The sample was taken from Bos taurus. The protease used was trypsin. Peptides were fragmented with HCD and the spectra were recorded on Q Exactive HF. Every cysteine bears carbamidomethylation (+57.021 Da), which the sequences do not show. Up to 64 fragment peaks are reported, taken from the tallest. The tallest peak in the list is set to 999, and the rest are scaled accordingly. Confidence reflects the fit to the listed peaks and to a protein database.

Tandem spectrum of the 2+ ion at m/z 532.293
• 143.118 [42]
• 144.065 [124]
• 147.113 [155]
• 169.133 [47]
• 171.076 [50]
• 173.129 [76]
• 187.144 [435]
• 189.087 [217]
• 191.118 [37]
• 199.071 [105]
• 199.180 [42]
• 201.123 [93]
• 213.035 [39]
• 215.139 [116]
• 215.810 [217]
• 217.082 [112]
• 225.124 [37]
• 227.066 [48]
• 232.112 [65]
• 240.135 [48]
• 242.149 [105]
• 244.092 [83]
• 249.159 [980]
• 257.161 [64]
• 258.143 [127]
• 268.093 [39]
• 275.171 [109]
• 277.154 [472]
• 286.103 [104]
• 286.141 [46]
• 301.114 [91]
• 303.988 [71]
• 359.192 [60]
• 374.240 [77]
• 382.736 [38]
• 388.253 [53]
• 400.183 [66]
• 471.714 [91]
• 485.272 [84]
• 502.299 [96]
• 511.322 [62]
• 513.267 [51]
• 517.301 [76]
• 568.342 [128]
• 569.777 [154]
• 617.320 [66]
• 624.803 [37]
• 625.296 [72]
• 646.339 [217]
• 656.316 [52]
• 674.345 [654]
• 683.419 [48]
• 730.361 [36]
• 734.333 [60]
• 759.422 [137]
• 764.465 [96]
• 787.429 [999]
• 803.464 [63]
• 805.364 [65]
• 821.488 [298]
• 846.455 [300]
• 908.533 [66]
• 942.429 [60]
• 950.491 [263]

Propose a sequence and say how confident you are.
IYIGDQVQK
Confidence: 99%
Could also be: none close

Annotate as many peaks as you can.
{"147.113": "y1", "249.159": "a2", "257.161": "y2-H2O", "258.143": "y2-NH3", "275.171": "y2", "277.154": "b2", "286.141": "internal-IGD", "374.240": "y3", "400.183": "internal-GDQV", "485.272": "y4-NH3", "502.299": "y4", "617.320": "y5", "674.345": "y6", "787.429": "y7", "950.491": "y8"}
Likely interfering peptide: DQGPVGPGPLK, 2+, precursor 532.79. Ions: b2 244.092, b3 301.114, y5 511.322, y6 568.342, y8 764.465, y9 821.488